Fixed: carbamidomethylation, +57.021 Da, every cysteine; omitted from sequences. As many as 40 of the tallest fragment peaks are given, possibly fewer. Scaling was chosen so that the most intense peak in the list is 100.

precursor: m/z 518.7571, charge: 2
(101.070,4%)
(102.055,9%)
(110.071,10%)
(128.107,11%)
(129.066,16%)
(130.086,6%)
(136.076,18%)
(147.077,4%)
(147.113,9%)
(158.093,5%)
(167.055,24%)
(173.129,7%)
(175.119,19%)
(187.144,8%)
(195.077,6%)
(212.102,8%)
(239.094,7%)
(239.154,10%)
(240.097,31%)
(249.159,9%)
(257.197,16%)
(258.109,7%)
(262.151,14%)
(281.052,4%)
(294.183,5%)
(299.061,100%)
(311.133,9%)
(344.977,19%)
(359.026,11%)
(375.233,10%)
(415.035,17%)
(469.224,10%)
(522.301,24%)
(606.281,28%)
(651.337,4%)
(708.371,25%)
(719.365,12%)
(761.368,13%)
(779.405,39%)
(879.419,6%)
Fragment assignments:
101.070  immonium Q
102.055  a1
158.093  y1-NH3
175.119  y1
240.097  b2-H2O
258.109  b2
262.151  y2
311.133  b3-H2O
375.233  y3
522.301  y4
651.337  y5
708.371  y6
779.405  y7
Candidates, best first: {"EQAGEFLSR": "secure"}
Calculated monoisotopic mass: 1035.4985 Da; Mass error: +1.1 ppm; Explained intensity: 34%; Bond coverage: 7 of 8

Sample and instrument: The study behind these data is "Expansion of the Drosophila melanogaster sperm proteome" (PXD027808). Species of origin: Drosophila melanogaster. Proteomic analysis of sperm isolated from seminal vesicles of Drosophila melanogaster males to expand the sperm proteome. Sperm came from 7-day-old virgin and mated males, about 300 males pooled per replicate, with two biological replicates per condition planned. Conditions of this sample: strain: w1118; material: sperm from seminal vesicles; time: 7 days old; medium: cornmeal medium. Digestion of the proteins employed trypsin. Acquisition instrument: Q Exactive.